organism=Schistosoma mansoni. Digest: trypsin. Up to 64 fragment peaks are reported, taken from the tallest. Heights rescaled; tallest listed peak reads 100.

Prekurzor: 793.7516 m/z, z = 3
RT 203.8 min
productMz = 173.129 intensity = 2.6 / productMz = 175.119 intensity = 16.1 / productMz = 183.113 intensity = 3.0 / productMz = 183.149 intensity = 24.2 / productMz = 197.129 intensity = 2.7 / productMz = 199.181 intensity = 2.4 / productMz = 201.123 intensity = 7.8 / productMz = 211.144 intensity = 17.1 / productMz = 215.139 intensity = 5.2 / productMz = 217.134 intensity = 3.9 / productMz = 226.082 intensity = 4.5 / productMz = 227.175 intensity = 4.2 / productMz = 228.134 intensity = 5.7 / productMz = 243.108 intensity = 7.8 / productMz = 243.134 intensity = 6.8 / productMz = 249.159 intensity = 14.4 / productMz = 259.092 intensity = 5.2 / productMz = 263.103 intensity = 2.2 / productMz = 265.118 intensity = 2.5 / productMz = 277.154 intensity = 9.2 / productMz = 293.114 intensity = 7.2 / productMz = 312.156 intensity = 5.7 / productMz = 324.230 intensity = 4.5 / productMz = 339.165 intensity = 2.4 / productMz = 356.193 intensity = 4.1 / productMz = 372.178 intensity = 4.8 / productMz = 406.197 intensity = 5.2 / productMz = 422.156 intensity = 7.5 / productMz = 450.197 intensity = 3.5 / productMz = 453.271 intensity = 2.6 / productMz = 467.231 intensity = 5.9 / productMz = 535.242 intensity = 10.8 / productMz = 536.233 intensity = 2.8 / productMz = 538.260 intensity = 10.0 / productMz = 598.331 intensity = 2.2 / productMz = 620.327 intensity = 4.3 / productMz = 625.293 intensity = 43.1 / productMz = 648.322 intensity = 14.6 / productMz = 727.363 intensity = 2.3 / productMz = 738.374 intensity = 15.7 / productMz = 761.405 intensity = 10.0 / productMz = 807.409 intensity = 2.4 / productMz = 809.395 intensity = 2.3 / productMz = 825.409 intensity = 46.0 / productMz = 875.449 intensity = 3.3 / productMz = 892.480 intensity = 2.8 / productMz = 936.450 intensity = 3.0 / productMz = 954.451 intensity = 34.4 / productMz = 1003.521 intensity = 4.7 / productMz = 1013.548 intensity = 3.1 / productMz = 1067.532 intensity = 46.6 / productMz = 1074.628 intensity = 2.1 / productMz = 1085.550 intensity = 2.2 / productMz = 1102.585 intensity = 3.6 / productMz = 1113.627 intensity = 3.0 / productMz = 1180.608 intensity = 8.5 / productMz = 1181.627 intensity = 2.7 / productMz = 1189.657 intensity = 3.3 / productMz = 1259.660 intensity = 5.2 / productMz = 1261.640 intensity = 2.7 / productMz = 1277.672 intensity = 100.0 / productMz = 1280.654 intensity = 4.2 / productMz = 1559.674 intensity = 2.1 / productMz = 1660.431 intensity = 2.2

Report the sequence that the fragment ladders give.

The precursor has m/z 793.7516 and charge 3+, which gives a neutral mass of 2378.233 Da.

y-ion series, C-terminus onward, starting at 19.018 (water plus a proton):
y1 175.119: +156.101 = R
y3 467.231: +292.112 = a gap consistent with E + Y
y4 538.260: +71.029 = A
y5 625.293: +87.033 = S
y6 738.374: +113.081 = L/I
y7 825.409: +87.035 = S
y8 954.451: +129.042 = E
y9 1067.532: +113.081 = L/I
y10 1180.608: +113.076 = L/I
y11 1277.672: +97.064 = P
Subtract the last y ion from the whole peptide (MH+): 1101.57 = a gap, left open

b series, N-terminal end first, starting from the mass of a proton (1.007):
b2 277.154: +276.147 = a gap consistent with L/I + Y
b3 406.197: +129.043 = E
b4 535.242: +129.045 = E
b5 648.322: +113.080 = L/I
b6 761.405: +113.083 = L/I
b7 875.449: +114.044 = N
b9 1102.585: +227.136 = a gap consistent with A + R, or L/I + N, or Q + V

What the steps support is <gap 276.147>EELLN<gap 227.136>PLLESLSA<gap 292.112>R; they leave the rest open. L is written for L/I.

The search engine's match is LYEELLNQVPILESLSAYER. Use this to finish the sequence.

- LY: calculated 276.147, observed 276.147
- QV: calculated 227.127, observed 227.136
- YE: calculated 292.106, observed 292.112
Total: 2378.237 Da calculated, 2378.233 Da from the precursor.

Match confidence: 99%
Fragment assignments: internal SL-CO (173.129) | y1 (175.119) | internal SL-H2O (183.113) | internal PI-CO (183.149) | internal VP (197.129) | internal LL-CO (199.181) | internal SL (201.123) | internal PI (211.144) | internal EL-CO (215.139) | internal LL (227.175) | internal LN (228.134) | internal NQ (243.108) | internal EL (243.134) | a2 (249.159) | internal EE (259.092) | internal YE-CO (265.118) | b2 (277.154) | internal YE (293.114) | internal PIL (324.230) | internal LNQ (356.193) | internal EEL (372.178) | b3 (406.197) | internal YEE (422.156) | y3-NH3 (450.197) | internal PILE (453.271) | y3 (467.231) | b4 (535.242) | y4 (538.260) | a5 (620.327) | y5 (625.293) | b5 (648.322) | y6 (738.374) | b6 (761.405) | y7-H2O (807.409) | y7 (825.409) | b7 (875.449) | y8-H2O (936.450) | y8 (954.451) | y9 (1067.532) | b9-NH3 (1085.550) | b9 (1102.585) | y10 (1180.608) | b10-H2O (1181.627) | y11-H2O (1259.660) | y11 (1277.672)